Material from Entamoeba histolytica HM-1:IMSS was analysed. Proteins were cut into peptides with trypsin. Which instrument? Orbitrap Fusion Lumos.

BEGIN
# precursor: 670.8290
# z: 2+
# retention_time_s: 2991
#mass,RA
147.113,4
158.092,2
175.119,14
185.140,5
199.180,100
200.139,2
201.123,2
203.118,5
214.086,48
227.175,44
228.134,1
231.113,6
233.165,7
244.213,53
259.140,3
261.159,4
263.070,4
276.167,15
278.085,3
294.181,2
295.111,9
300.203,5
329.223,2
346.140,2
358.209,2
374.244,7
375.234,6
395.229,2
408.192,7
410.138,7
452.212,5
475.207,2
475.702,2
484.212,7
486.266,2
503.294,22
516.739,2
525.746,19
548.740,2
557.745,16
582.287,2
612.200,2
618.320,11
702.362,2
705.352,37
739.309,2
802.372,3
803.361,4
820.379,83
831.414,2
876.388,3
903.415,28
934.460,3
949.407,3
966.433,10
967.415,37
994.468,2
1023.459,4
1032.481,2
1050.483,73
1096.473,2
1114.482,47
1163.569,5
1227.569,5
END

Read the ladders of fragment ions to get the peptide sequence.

Neutral precursor mass: 1339.643 Da, from m/z 670.8290 at charge 2+.

With water plus a proton (19.018) as the starting point, the y ladder from the C-terminus reads:
y1 175.119: +156.101 = R
y2 276.167: +101.048 = T
y3 375.234: +99.067 = V
y4 503.294: +128.060 = Q
y5 618.320: +115.026 = D
y6 705.352: +87.032 = S
y7 820.379: +115.027 = D
y8 967.415: +147.036 = M(+15.99)
y9 1114.482: +147.067 = F
y10 1227.569: +113.087 = L/I
Between the last y ion and the whole peptide (MH+): 113.08 = L/I

b series read N-terminus first; origin at a proton (1.007):
b2 227.175: +226.168 = maybe L/I + L/I
b3 374.244: +147.069 = F
b(n) 966.433: +592.189 = a gap, not read here
Last b ion to whole peptide (MH+, less water): 356.21 = a gap, not read here

Result: IIFM[+15.9949]DSDQVTR, 1339.644 Da (calculated). Caveat: nothing in these steps tells L from I.

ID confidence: firm, 99%
Identified fragments:
175.119,y1
276.167,y2
375.234,y3
503.294,y4
618.320,y5
705.352,y6
820.379,y7
967.415,y8
484.212,y8^2+
1114.482,y9
557.745,y9^2+
1227.569,y10
227.175,b2
374.244,b3
966.433,b8
158.092,y1-NH3
259.140,y2-NH3
358.209,y3-NH3
486.266,y4-NH3
802.372,y7-H2O
903.415,y8-CH4SO
452.212,y8-CH4SO^2+
475.207,y8-H2O^2+
475.702,y8-NH3^2+
1050.483,y9-CH4SO
1096.473,y9-H2O
525.746,y9-CH4SO^2+
548.740,y9-H2O^2+
1163.569,y10-CH4SO
199.180,a2
200.139,internal QV-CO
201.123,internal VT
228.134,internal QV
233.165,internal IF-CO
261.159,internal IF
263.070,internal M[+15.9949]D
295.111,internal FM[+15.9949]
408.192,internal IFM[+15.9949]
410.138,internal FM[+15.9949]D